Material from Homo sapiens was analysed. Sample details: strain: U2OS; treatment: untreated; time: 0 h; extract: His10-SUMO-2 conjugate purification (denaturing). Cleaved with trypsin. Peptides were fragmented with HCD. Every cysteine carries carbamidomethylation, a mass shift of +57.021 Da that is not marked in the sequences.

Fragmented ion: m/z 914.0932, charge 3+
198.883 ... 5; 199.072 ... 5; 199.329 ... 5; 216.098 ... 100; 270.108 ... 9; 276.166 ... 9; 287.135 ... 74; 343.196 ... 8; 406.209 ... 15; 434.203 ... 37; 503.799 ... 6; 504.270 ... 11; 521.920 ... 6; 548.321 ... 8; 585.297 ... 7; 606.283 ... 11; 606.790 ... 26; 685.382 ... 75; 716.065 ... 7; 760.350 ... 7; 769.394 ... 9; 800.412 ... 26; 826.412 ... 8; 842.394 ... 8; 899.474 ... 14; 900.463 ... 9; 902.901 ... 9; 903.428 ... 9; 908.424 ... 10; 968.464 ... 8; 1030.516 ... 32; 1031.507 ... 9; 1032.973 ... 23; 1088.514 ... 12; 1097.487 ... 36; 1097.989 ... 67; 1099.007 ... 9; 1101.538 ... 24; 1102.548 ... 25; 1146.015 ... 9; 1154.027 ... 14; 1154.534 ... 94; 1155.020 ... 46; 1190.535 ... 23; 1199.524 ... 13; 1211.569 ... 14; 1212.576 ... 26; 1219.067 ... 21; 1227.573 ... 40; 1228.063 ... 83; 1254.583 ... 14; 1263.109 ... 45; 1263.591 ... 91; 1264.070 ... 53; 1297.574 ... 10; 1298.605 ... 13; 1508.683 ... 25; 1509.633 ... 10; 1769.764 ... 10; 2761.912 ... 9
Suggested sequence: SQAFIEMETREDAMAMVDHCLKK (prob. 0.99)
Modified residues: only the fixed ones
Explained intensity: 53%
Cleavages seen: 13 of 22
Protein match: Matrin-3 (MATR3, P43243)
Position in protein: 533-555
Measured neutral mass: 2739.258 Da
Matched peaks:
m/z 548.321: y_4
m/z 685.382: y_5
m/z 343.196: y_5^2
m/z 800.412: y_6
m/z 899.474: y_7
m/z 1030.516: y_8
m/z 1101.538: y_9
m/z 1032.973: y_17^2
m/z 1097.487: y_18^2
m/z 1154.027: y_19^2
m/z 1227.573: y_20^2
m/z 1263.109: y_21^2
m/z 842.394: y_21^3
m/z 216.098: b_2
m/z 287.135: b_3
m/z 434.203: b_4
m/z 1508.683: b_13
m/z 1297.574: b_22^2
m/z 1219.067: y_20-NH3^2
m/z 1254.583: y_21-NH3^2
m/z 199.072: b_2-NH3
m/z 270.108: b_3-NH3
m/z 406.209: a_4
m/z 908.424: precursor-NH3^3
m/z 1097.989: y_18^2 13C
m/z 1102.548: y_9 13C